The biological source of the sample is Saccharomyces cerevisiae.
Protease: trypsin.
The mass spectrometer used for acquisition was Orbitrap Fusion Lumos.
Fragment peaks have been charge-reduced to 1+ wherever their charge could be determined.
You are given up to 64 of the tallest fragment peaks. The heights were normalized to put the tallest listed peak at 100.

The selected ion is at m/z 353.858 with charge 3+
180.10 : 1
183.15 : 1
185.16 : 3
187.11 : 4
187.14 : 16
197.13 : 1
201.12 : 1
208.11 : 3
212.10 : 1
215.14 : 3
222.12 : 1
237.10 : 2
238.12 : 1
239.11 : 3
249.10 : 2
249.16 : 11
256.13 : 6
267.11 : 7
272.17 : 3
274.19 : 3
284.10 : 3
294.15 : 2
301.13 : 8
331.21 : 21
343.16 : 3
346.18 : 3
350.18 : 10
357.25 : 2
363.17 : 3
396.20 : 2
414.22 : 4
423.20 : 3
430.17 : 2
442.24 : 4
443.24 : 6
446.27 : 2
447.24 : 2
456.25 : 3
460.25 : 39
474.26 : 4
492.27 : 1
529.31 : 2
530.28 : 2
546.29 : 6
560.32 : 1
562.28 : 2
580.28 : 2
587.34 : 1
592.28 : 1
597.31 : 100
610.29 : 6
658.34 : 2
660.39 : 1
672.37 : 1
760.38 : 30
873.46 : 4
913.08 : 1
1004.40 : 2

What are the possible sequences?
SVLYHEGVR (prob. 99%)

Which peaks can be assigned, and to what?
274.19 [y2]; 331.21 [y3]; 460.25 [y4]; 597.31 [y5]; 760.38 [y6]; 873.46 [y7]; 187.11 [b2]; 442.24 [y4-H2O]; 580.28 [y5-NH3]; 530.28 [precursor 2+]; 239.11 [int HE-CO]; 249.10 [int HE-H2O]; 267.11 [int HE]; 301.13 [int YH]; 414.22 [int LYH]; 423.20 [int HEGV]; 430.17 [int YHE]

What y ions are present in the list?
y2, y3, y4, y5, y6 and y7.

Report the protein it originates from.
Phosphoribosylformylglycinamidine synthase (ADE6, P38972), residues 1160 to 1168.

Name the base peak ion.
m/z 597.31, ion y5, the last 5 residues (HEGVR), charge 1+.

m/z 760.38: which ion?
At m/z 760.38 the ion is y6, which denotes the last 6 residues (YHEGVR), charge 1+.